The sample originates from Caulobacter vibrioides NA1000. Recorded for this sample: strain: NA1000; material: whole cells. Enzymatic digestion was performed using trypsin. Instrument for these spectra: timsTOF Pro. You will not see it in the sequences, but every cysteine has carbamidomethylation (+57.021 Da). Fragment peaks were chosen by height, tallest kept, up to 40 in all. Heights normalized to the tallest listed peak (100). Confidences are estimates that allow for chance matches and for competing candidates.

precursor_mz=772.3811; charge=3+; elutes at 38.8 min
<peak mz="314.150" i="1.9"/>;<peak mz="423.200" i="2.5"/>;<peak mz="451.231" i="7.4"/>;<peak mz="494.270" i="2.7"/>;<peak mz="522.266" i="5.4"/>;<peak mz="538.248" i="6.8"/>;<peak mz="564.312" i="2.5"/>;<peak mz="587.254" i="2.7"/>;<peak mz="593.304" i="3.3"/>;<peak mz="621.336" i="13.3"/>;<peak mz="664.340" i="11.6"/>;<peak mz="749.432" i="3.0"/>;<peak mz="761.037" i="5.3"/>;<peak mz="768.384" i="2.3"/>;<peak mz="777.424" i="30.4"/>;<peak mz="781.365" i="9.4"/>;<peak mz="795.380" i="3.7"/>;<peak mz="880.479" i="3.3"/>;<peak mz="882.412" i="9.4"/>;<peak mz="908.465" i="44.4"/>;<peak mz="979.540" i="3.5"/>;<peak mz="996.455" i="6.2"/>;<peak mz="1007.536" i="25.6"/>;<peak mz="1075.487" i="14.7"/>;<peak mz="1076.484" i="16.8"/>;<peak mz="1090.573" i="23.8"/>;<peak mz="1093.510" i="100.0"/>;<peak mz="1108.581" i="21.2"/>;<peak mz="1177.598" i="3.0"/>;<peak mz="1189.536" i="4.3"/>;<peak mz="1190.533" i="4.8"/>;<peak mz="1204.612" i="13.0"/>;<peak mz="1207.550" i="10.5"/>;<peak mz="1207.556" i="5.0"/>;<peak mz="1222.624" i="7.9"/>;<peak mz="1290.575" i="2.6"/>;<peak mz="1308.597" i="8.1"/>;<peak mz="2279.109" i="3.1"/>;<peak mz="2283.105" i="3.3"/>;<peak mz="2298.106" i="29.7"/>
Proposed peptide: LGDHVAAIMVTNPNTCGLFER, firm
Calculated monoisotopic mass: 2314.1198 Da
Share of listed intensity explained: 83%
Bond coverage: 15 of 20
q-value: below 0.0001
Matched peaks:
<peak mz="314.150" i="1.9"/> [unassigned];<peak mz="423.200" i="2.5"/> [b_4];<peak mz="451.231" i="7.4"/> [y_3];<peak mz="494.270" i="2.7"/> [a_5];<peak mz="522.266" i="5.4"/> [b_5];<peak mz="538.248" i="6.8"/> [y_9-H2O 2+];<peak mz="564.312" i="2.5"/> [y_4];<peak mz="587.254" i="2.7"/> [unassigned];<peak mz="593.304" i="3.3"/> [b_6];<peak mz="621.336" i="13.3"/> [y_5];<peak mz="664.340" i="11.6"/> [b_7];<peak mz="749.432" i="3.0"/> [a_8];<peak mz="761.037" i="5.3"/> [unassigned];<peak mz="768.384" i="2.3"/> [unassigned];<peak mz="777.424" i="30.4"/> [b_8];<peak mz="781.365" i="9.4"/> [y_6];<peak mz="795.380" i="3.7"/> [unassigned];<peak mz="880.479" i="3.3"/> [unassigned];<peak mz="882.412" i="9.4"/> [y_7];<peak mz="908.465" i="44.4"/> [b_9];<peak mz="979.540" i="3.5"/> [a_10];<peak mz="996.455" i="6.2"/> [y_8];<peak mz="1007.536" i="25.6"/> [b_10];<peak mz="1075.487" i="14.7"/> [unassigned];<peak mz="1076.484" i="16.8"/> [y_9-NH3];<peak mz="1090.573" i="23.8"/> [b_11-H2O];<peak mz="1093.510" i="100.0"/> [y_9];<peak mz="1108.581" i="21.2"/> [b_11];<peak mz="1177.598" i="3.0"/> [unassigned];<peak mz="1189.536" i="4.3"/> [y_10-H2O];<peak mz="1190.533" i="4.8"/> [y_10-NH3];<peak mz="1204.612" i="13.0"/> [b_12-H2O];<peak mz="1207.550" i="10.5"/> [y_10];<peak mz="1207.556" i="5.0"/> [unassigned];<peak mz="1222.624" i="7.9"/> [b_12];<peak mz="1290.575" i="2.6"/> [unassigned];<peak mz="1308.597" i="8.1"/> [y_11];<peak mz="2279.109" i="3.1"/> [unassigned];<peak mz="2283.105" i="3.3"/> [unassigned];<peak mz="2298.106" i="29.7"/> [unassigned]